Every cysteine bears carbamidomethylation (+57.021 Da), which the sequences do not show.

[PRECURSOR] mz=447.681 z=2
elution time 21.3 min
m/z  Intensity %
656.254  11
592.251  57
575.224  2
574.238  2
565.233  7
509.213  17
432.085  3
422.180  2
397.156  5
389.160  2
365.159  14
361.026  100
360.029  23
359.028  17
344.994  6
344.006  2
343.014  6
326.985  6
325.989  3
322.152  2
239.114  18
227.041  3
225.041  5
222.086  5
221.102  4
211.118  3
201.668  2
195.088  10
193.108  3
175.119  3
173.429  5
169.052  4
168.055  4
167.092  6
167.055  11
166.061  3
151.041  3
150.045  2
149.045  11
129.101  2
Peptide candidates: {"THM[Oxidation]SSCR": "99%"}
Monoisotopic mass: 893.3484 Da
Share of listed intensity explained: 35%
Backbone bonds with an ion: 5 of 6
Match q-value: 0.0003
Protein match: Zinc finger CCHC domain-containing protein 17 (ZCCHC17, Q9NP64)
Position in protein: 47-53
Protein's organism: Homo sapiens
Observed mass: 893.347 Da
Peak assignments: 175.12: y1, 211.12: a2, 221.10: b2-H2O, 239.11: b2, 322.15: b3-CH4SO, 365.16: y6-CH4SO++, 397.16: y6++, 422.18: y3, 509.21: y4, 592.25: y5-CH4SO, 656.25: y5

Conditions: The sample analysed here came from Homo sapiens. The proteins were cleaved with trypsin. The spectra come from Orbitrap Fusion, and fragmentation was by HCD.